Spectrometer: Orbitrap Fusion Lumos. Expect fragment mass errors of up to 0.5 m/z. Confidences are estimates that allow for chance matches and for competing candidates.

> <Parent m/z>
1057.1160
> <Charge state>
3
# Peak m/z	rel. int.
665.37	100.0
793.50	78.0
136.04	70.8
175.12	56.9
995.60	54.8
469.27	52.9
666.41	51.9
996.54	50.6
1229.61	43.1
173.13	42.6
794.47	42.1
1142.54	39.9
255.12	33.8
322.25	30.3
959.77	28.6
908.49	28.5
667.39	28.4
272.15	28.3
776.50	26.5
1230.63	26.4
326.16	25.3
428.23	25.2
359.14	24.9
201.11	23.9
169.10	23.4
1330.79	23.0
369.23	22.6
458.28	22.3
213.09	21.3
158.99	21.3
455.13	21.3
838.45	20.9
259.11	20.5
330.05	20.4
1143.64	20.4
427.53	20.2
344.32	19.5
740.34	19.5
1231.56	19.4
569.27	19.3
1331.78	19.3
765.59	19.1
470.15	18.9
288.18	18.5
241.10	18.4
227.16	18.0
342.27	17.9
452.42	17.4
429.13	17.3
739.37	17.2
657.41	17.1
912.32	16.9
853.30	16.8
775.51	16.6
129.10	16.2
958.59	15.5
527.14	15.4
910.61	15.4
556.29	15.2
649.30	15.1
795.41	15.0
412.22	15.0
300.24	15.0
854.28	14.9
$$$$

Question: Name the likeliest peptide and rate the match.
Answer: ANS[Phospho]AEGGNGLEEDVSAEETSFSDQPVFFR [85%] or ANSAEGGNGLEEDVS[Phospho]AEETSFSDQPVFFR [10%]
The peaks do not settle the modification site.

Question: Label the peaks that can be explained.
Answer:
mz,ion
175.12,y1
322.25,y2
469.27,y3
665.37,y5
793.50,y6
908.49,y7
995.60,y8
1142.54,y9
1229.61,y10
1330.79,y11
775.51,y6-H2O
169.10,b2-NH3
255.12,b3-H3PO4
326.16,b4-H3PO4
569.27,b7-H3PO4
649.30,b7-H2O
740.34,b9-H3PO4
853.30,b10-H3PO4
455.13,b5-H3PO4 or y7(2+)
470.15,y3 13C
666.41,y5 13C
794.47,y6 13C
1143.64,y9 13C
1230.63,y10 13C
1331.78,y11 13C

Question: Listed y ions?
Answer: y1, y2, y3, y5, y6, y7, y8, y9, y10 and y11.

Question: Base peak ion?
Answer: Peak at m/z 665.37, assigned y5: the last 5 residues (PVFFR), charge 1+.

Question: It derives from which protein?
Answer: Autophagy-related protein 2 homolog B (Atg2b, Q80XK6), residues 1778 to 1806.